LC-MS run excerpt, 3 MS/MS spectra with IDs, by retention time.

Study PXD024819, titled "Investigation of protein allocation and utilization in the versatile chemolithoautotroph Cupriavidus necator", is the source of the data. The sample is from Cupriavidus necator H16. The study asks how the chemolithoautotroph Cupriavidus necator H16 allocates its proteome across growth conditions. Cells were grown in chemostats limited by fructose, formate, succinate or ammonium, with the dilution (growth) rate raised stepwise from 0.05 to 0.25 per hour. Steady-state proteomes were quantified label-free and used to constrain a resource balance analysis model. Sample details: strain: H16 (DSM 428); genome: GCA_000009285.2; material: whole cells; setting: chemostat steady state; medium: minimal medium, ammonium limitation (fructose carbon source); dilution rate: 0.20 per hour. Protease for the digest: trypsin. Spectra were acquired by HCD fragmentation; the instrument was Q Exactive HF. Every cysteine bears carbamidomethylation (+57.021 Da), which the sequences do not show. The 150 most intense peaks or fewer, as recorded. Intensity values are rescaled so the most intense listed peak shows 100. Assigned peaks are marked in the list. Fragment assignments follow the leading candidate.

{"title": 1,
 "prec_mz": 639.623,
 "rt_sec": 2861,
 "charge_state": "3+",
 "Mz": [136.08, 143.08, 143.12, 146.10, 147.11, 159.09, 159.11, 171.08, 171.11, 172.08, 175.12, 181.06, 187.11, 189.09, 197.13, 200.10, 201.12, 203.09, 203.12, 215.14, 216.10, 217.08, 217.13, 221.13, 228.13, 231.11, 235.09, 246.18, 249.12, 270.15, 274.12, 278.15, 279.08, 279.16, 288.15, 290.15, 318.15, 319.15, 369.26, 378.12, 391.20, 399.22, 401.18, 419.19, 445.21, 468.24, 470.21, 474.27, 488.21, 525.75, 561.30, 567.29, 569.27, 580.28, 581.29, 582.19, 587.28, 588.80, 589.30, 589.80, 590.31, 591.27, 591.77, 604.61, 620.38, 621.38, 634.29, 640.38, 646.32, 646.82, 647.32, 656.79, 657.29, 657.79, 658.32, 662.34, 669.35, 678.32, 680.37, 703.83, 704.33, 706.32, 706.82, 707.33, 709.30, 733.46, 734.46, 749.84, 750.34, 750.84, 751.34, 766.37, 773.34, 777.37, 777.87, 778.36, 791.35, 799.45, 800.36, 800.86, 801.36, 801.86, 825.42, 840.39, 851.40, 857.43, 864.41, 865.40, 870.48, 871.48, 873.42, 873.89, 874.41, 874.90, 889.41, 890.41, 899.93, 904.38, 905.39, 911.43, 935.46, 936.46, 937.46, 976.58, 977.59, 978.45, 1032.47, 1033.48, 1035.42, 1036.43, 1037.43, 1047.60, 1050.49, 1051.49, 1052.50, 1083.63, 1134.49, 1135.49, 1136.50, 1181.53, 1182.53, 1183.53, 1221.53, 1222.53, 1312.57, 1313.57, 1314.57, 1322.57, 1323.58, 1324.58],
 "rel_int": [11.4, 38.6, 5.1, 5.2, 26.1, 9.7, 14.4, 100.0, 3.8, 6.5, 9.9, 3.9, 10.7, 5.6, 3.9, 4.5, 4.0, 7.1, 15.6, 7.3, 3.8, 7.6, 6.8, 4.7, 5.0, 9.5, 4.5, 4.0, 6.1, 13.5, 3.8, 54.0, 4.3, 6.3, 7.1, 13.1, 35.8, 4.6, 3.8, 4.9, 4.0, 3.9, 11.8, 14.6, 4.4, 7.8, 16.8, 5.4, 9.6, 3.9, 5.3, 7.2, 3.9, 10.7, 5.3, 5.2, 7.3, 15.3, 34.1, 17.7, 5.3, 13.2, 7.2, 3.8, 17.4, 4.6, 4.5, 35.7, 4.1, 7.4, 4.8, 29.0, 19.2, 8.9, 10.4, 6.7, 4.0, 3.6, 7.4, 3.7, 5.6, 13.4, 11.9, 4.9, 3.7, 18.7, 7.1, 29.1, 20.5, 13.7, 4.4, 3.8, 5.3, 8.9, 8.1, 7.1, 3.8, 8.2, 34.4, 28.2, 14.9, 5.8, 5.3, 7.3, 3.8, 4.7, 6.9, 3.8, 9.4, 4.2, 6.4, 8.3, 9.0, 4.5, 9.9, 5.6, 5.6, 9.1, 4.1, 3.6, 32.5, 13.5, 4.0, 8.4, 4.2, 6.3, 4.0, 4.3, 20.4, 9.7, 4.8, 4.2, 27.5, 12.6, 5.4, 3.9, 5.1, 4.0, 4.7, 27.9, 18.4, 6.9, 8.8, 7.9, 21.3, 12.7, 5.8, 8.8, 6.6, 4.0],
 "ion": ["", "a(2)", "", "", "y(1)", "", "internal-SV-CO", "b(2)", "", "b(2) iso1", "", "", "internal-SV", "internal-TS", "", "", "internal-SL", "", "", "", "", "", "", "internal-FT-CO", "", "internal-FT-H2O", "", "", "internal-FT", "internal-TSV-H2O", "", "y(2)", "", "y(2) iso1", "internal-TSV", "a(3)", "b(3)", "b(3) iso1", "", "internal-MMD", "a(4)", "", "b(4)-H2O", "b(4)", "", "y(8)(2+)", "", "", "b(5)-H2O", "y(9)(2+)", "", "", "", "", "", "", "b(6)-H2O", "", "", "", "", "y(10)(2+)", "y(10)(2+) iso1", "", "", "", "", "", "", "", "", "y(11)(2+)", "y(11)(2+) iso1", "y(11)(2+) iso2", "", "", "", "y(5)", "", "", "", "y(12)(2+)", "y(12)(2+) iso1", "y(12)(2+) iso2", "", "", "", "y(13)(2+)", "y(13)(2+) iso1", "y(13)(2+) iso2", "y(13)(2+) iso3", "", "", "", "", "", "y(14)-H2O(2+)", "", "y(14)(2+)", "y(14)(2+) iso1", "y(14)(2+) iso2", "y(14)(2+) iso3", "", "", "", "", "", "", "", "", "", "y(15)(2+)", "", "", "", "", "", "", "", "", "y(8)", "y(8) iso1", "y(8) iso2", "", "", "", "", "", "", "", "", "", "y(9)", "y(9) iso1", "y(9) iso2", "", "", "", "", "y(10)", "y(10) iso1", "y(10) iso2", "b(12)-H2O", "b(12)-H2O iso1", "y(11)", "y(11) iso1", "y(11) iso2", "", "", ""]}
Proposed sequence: (+26)-SGFTSVMMDGSLREDMK [probable]
Monoisotopic mass: 1915.8478 Da
Matched intensity: 57%
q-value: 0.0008

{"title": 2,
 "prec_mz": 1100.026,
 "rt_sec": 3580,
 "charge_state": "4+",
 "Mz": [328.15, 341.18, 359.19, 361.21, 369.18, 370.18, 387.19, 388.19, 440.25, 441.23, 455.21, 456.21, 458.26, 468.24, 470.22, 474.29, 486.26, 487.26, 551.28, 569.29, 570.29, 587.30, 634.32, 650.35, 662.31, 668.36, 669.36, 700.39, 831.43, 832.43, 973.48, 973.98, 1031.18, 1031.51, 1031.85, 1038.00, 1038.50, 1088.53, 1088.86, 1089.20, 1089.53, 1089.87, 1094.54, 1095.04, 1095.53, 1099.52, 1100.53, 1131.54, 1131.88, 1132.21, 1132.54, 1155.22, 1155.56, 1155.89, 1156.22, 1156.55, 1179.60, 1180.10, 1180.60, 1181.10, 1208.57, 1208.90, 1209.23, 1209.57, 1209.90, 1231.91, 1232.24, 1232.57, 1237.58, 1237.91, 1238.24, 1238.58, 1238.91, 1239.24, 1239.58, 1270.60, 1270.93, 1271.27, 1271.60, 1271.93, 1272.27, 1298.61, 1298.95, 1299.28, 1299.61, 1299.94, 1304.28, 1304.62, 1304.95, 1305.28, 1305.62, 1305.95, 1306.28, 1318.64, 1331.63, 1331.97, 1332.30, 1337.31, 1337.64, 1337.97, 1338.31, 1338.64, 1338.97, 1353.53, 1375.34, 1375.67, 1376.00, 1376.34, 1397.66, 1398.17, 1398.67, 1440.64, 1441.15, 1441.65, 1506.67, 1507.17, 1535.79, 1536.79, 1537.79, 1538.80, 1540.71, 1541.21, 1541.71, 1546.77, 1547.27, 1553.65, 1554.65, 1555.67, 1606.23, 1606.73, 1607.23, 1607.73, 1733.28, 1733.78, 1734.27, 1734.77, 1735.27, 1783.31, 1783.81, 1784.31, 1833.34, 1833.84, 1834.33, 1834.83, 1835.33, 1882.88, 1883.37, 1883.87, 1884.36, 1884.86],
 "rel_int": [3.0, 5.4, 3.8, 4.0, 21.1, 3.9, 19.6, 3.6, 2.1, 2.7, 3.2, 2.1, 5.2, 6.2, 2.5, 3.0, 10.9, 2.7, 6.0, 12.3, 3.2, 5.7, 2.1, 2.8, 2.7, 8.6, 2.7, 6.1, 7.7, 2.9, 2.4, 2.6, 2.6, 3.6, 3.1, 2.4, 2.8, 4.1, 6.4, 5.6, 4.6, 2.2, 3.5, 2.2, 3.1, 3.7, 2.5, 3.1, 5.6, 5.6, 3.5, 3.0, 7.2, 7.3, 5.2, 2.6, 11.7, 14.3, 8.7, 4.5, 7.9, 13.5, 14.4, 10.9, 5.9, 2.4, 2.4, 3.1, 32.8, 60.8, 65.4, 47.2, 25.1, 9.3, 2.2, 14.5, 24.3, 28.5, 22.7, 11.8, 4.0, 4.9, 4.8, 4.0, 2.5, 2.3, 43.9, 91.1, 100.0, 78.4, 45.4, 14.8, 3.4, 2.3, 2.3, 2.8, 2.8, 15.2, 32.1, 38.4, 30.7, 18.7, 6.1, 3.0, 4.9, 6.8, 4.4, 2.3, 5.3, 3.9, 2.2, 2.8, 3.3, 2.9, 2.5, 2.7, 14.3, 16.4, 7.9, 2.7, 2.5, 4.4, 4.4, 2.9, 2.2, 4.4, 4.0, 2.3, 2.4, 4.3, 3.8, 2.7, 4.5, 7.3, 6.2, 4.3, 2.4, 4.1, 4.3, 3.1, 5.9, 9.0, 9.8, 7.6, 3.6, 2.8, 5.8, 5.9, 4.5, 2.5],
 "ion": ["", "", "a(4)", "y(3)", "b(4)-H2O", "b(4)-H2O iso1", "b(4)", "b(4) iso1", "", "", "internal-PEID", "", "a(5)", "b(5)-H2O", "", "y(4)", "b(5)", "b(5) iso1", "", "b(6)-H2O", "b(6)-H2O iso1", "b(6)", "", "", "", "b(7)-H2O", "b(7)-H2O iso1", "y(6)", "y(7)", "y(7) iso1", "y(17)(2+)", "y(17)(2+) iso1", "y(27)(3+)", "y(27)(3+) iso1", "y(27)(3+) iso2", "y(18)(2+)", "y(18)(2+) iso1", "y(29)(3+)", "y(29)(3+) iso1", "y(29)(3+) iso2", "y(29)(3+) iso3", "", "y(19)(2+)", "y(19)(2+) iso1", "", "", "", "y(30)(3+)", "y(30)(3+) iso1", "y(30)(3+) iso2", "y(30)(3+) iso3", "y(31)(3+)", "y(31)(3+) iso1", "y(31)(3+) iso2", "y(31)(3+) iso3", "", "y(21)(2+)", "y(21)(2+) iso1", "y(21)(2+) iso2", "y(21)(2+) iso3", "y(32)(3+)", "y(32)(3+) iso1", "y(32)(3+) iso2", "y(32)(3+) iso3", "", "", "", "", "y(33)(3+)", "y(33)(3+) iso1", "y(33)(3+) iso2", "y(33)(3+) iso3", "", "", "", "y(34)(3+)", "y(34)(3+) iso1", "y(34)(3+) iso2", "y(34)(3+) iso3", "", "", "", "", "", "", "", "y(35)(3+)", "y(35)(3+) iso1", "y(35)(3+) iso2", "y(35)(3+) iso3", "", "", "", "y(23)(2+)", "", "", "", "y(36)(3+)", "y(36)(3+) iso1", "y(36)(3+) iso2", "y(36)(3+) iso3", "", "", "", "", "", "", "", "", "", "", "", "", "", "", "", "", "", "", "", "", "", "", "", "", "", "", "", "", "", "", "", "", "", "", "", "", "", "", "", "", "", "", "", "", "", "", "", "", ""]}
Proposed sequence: DGTLVTVSCAEGDEGRIYDGLLETEVTEVQRGDMPEIDVK picked at isotope +1 [secure]
Monoisotopic mass: 4395.0734 Da
Matched intensity: 70%
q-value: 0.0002
Taxon: Cupriavidus necator

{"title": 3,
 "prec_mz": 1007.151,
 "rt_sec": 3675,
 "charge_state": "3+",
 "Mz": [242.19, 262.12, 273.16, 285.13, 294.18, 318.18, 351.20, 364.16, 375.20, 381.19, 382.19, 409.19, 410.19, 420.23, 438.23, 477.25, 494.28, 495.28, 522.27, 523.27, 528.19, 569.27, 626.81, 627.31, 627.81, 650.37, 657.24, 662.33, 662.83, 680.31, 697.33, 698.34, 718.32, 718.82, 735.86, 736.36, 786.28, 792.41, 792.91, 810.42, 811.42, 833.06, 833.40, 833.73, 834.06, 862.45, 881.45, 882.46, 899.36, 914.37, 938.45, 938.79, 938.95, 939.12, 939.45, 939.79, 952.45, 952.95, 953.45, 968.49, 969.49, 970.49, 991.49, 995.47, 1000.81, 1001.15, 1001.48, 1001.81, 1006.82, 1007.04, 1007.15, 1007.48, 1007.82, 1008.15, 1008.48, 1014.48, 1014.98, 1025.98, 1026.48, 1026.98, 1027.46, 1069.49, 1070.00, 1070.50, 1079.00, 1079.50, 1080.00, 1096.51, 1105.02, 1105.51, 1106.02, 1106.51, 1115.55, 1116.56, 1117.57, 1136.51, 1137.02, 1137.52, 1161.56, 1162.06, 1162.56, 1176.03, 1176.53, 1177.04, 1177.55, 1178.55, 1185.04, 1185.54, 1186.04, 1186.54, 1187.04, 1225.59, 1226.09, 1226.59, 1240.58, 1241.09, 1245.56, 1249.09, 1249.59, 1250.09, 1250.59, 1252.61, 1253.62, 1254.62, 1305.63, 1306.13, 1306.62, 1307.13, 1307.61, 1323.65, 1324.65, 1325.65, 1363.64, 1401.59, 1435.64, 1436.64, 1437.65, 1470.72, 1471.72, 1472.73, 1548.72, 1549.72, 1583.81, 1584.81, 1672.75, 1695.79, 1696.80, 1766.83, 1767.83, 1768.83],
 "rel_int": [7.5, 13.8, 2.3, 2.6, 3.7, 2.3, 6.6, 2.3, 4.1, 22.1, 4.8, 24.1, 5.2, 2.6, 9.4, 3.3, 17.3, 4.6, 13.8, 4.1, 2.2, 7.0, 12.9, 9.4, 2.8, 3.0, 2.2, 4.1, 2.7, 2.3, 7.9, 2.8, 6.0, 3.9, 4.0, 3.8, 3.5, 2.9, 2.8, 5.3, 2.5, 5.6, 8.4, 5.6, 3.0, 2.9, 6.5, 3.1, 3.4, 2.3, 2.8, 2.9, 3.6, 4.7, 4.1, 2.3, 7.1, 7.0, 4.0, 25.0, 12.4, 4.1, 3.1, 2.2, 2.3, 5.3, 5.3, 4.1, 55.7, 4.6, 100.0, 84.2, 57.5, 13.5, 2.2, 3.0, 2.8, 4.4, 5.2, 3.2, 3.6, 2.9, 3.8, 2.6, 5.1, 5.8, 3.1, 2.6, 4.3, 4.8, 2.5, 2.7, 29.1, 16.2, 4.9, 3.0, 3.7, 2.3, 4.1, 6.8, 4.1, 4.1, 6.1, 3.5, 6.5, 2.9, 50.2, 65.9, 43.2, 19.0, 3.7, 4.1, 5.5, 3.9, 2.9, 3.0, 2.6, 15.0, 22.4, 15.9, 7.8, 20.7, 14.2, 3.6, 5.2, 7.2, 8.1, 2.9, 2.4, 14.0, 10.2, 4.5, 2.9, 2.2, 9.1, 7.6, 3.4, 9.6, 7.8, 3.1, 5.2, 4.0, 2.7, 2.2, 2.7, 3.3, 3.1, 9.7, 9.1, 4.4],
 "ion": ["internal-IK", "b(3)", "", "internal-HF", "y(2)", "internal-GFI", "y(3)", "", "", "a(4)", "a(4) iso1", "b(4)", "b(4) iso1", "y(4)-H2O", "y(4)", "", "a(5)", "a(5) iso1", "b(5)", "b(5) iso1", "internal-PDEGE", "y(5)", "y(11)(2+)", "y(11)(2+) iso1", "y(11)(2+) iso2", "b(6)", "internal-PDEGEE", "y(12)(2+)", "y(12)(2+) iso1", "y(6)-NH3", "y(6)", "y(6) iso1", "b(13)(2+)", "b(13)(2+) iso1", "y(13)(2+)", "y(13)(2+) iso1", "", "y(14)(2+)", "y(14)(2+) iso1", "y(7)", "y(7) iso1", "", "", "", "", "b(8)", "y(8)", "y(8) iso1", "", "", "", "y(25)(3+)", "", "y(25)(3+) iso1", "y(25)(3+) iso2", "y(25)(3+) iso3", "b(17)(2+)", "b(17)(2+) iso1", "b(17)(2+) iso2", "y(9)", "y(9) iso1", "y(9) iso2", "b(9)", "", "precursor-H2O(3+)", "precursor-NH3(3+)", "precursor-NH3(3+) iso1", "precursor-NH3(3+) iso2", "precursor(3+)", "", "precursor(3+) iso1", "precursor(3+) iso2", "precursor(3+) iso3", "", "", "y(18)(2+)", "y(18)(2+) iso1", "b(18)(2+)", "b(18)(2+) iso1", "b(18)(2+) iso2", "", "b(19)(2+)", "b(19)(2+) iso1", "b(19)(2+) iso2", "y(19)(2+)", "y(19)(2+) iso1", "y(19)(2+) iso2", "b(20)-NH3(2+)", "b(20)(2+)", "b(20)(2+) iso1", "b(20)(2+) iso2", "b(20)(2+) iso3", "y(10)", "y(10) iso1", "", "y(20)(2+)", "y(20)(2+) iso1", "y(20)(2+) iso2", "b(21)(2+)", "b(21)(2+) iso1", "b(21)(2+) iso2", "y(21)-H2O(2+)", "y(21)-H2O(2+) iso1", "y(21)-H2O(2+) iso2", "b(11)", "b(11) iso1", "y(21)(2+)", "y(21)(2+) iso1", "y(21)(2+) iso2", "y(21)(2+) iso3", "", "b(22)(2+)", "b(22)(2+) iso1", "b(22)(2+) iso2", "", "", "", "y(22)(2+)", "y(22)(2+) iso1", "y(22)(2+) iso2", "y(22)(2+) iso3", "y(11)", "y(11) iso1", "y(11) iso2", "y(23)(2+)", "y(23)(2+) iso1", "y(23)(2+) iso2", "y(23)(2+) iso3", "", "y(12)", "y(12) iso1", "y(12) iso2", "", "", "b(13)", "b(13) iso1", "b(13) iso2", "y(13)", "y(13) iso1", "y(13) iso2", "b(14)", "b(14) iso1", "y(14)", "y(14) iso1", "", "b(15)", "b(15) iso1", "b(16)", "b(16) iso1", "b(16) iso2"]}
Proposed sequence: GFGFIKPDEGEEELFAHFSAIQMSGFK picked at isotope +1 [secure]
Monoisotopic mass: 3017.4269 Da
Matched intensity: 92%
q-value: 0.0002
Taxon: Cupriavidus necator